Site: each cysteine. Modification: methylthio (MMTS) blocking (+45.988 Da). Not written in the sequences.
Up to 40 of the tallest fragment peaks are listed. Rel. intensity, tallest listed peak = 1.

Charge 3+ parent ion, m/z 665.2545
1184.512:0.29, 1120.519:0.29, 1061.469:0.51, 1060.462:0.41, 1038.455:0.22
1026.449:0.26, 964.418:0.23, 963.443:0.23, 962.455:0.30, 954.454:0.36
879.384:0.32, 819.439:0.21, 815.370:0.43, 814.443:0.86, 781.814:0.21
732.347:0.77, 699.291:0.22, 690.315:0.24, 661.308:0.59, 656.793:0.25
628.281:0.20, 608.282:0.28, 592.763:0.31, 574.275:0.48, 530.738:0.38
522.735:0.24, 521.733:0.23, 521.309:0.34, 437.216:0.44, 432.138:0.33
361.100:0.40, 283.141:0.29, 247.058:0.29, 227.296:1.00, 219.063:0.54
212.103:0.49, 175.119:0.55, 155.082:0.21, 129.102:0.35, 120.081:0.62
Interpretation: CPNATCGAGTFM(ox)ASHFDR
Conf.: very high
Modified residues: oxidation on M12
Elemental formula: C80H120N24O26S5
Monoisotopic mass: 1992.7409 Da
Precursor error: +0.4 ppm
Stretches of unproven order: C1-P2, T5-C6, G9-T10, F16-D17
Peaks accounted for: 120.081 = immonium F | 175.119 = y(1) | 212.103 = PN internal | 219.063 = a(2) | 247.058 = b(2) | 283.141 = PNA internal | 361.100 = b(3) | 432.138 = b(4) | 437.216 = y(3) | 574.275 = y(4) | 592.763 = y(10)(2+) | 628.281 = y(11)(2+) | 656.793 = y(12)(2+) | 661.308 = y(5) | 732.347 = y(6) | 781.814 = y(14)(2+) | 879.384 = y(7) | 962.455 = y(8)-CH4SO | 1026.449 = y(8) | 1120.519 = y(10)-CH4SO | 1184.512 = y(10)

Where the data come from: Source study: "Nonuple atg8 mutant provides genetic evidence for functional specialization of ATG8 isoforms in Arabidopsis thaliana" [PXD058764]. The sample was sourced from Arabidopsis thaliana. Conditions of this sample: strain: Col-0; material: seedlings, 7-day-old; extract: streptavidin pull-down of biotinylated proteins, on-bead trypsin digest. The digesting enzyme was trypsin. Spectra were recorded on Orbitrap Exploris 480 using HCD fragmentation.